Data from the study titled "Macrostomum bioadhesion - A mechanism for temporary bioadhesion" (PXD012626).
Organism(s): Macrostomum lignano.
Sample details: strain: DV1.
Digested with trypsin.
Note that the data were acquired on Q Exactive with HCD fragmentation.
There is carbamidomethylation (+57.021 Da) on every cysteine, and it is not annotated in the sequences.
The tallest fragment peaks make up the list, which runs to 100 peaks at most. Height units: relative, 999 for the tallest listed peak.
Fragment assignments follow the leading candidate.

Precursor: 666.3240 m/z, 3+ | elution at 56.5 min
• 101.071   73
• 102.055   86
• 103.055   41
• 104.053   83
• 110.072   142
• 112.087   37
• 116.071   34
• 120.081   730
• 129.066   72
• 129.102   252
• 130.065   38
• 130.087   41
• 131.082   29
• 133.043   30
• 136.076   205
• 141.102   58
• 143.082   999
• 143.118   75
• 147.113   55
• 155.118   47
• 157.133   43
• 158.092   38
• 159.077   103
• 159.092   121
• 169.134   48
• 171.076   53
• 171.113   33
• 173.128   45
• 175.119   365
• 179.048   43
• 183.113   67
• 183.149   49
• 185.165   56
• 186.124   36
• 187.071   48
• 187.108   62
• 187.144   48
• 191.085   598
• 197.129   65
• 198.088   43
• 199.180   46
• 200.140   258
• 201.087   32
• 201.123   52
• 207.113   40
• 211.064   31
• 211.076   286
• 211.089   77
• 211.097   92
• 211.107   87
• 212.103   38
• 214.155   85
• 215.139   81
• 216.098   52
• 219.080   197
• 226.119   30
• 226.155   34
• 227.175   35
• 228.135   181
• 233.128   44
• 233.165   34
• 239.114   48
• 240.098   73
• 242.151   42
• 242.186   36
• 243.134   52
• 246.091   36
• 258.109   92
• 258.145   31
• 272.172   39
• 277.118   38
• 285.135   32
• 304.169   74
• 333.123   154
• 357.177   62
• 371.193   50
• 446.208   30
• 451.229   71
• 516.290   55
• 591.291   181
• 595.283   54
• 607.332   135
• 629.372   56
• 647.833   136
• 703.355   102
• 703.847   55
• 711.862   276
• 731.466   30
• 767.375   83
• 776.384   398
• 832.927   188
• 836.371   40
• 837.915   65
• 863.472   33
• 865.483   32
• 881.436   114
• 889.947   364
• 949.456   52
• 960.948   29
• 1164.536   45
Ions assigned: 175.119 [y1] | 451.229 [y3] | 226.119 [y3++] | 607.332 [y4] | 304.169 [y4++] | 591.291 [y9++] | 647.833 [y10++] | 711.862 [y11++] | 776.384 [y12++] | 832.927 [y13++] | 889.947 [y14++] | 219.080 [b2] | 333.123 [b3] | 446.208 [b4] | 158.092 [y1-NH3] | 836.371 [y6-NH3] | 949.456 [y7-NH3] | 703.355 [y11-NH3++] | 767.375 [y12-H2O++] | 881.436 [y14-NH3++] | 191.085 [a2] | 173.128 [int(IS-CO)] | 183.113 [int(IS-H2O)] | 198.088 [int(SQ-H2O)] | 200.140 [int(NL-CO)] | 201.123 [int(IS)] | 214.155 [int(QI-CO)] | 215.139 [int(LE-CO)] | 216.098 [int(SQ)] | 228.135 [int(NL)] | 240.098 [int(EQ-H2O)] | 242.151 [int(QI)] | 243.134 [int(LE)] | 246.091 [int(MN)] | 258.109 [int(EQ)] | 277.118 [int(FE)] | 357.177 [int(NLE)] | 371.193 [int(LEQ)] | 101.071 [immonium Q] | 102.055 [immonium E] | 104.053 [immonium M] | 112.087 [immonium R-NH3] | 120.081 [immonium F]
Rank 1: SMNLEQISQLMDRFER (confidence 0.99)
Elemental formula: C83H137N25O28S2 | Calculated mass: 1995.9506 Da | Mass error: -0.2 ppm | Bonds covered: 9 of 15 | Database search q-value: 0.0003 | Residues whose order the peaks leave open: S1-M2, S8-D12, F14-E15
Further peaks fit a co-eluting peptide: THNLEPYFESFINNLR (3+), giving 239.114 [b2] | 516.290 [y4] | 595.283 [b5] | 629.372 [y5] | 863.472 [y7]